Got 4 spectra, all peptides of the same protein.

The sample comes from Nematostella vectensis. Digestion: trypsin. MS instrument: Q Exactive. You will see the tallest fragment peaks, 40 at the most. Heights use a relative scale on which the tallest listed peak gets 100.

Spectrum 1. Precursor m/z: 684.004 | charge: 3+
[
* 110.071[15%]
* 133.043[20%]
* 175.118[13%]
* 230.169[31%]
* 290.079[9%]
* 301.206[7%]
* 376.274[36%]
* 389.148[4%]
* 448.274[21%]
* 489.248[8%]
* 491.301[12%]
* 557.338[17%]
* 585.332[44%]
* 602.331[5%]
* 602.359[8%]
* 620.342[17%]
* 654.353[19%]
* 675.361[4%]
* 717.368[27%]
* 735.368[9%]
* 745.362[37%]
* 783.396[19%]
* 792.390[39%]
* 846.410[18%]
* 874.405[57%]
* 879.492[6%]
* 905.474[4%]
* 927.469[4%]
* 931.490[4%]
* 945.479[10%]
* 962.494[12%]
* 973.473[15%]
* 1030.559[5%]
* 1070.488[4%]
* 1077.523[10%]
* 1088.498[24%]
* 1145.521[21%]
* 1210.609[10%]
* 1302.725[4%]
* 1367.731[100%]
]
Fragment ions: 376.27 -> y1, 491.30 -> y2, 620.34 -> y3, 735.37 -> y4, 792.39 -> y5, 905.47 -> y6, 962.49 -> y7, 1077.52 -> y8, 301.21 -> b1, 448.27 -> b2, 585.33 -> b3, 745.36 -> b4, 874.41 -> b5, 973.47 -> b6, 1088.50 -> b7, 1145.52 -> b8, 602.33 -> y3-H2O, 1070.49 -> b7-H2O, 557.34 -> a3, 717.37 -> a4, 846.41 -> a5, 945.48 -> a6, 290.08 -> int(C(+57.02)Q(+0.98)), 389.15 -> int(C(+57.02)Q(+0.98)V), 110.07 -> imm H, 133.04 -> imm C(cam), 230.17 -> cleaved tag
Proposed peptide: (+229.16)-AFHC(+57.02)Q(+0.98)VDGLGDEDK(+229.16) (prob. 0.99)

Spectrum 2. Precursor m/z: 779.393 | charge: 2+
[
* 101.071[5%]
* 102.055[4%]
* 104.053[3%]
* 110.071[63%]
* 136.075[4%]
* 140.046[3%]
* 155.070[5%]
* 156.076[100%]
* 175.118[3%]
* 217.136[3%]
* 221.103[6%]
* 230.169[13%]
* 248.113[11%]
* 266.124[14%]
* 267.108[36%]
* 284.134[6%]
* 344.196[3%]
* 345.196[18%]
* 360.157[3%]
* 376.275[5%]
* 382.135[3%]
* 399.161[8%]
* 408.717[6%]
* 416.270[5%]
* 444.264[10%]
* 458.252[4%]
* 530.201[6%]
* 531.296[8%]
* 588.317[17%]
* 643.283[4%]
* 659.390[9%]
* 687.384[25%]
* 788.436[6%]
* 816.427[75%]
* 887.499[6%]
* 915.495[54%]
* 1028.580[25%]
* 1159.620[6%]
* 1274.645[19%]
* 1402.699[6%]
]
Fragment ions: 156.08 -> y1, 284.13 -> y2, 399.16 -> y3, 530.20 -> y4, 643.28 -> y5, 345.20 -> b1, 444.26 -> b2, 531.30 -> b3, 588.32 -> b4, 687.38 -> b5, 816.43 -> b6, 915.50 -> b7, 1028.58 -> b8, 1159.62 -> b9, 1274.65 -> b10, 1402.70 -> b11, 266.12 -> y2-H2O, 267.11 -> y2-NH3, 382.14 -> y3-NH3, 416.27 -> a2, 659.39 -> a5, 788.44 -> a6, 887.50 -> a7, 360.16 -> int(LMD), 101.07 -> imm Q, 102.06 -> imm E, 104.05 -> imm M, 110.07 -> imm H, 230.17 -> cleaved tag
Proposed peptide: (+229.16)-DVSGVEVLMDQH (prob. 0.99)

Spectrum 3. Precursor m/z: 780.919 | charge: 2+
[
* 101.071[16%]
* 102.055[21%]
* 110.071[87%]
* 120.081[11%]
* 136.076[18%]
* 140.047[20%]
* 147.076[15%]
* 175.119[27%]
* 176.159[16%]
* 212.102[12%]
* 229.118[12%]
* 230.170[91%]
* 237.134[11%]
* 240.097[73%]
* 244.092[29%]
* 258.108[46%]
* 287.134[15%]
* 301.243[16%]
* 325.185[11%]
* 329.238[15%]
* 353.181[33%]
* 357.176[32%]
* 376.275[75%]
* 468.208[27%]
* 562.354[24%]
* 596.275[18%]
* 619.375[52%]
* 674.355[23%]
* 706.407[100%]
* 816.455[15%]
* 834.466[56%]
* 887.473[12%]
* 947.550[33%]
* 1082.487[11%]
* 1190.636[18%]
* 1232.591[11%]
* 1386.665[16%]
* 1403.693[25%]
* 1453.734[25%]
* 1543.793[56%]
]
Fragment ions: 376.28 -> y1, 562.35 -> y2, 619.38 -> y3, 706.41 -> y4, 834.47 -> y5, 947.55 -> y6, 1190.64 -> y8, 258.11 -> b2, 816.46 -> y5-H2O, 240.10 -> b2-H2O, 353.18 -> b3-H2O, 468.21 -> b4-H2O, 102.06 -> a1, 229.12 -> int(LD), 244.09 -> int(DQ), 357.18 -> int(QLD), 101.07 -> imm Q, 230.17 -> cleaved tag
Proposed peptide: EQLDQLQSGWK(+229.16) (prob. 0.99)

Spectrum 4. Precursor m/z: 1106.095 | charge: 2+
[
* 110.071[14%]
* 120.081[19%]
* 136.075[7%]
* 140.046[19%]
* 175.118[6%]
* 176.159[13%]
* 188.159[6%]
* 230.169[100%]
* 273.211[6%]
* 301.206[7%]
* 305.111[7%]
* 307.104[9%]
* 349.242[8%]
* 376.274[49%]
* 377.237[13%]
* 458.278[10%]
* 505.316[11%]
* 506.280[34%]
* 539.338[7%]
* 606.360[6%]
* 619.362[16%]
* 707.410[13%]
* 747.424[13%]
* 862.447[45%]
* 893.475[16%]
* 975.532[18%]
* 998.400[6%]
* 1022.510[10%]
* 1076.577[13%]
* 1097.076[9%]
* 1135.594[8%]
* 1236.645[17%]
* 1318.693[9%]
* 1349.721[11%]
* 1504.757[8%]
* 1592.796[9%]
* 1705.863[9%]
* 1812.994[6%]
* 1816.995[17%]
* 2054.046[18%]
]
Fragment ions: 376.27 -> y1, 505.32 -> y2, 606.36 -> y3, 707.41 -> y4, 893.48 -> y6, 1022.51 -> y7, 1135.59 -> y8, 1236.65 -> y9, 1349.72 -> y10, 1592.80 -> y12, 377.24 -> b1, 506.28 -> b2, 619.36 -> b3, 747.42 -> b4, 862.45 -> b5, 975.53 -> b6, 1076.58 -> b7, 1318.69 -> b9, 1504.76 -> b11, 349.24 -> a1, 1097.08 -> precursor-H2O++, 120.08 -> imm F, 230.17 -> cleaved tag
Proposed peptide: (+229.16)-FQ(+0.98)IQDITIEGETTEK(+229.16) (prob. 0.99)

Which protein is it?
Spectrin beta chain (NEMVEDRAFT_v1g165235, A7S1C0).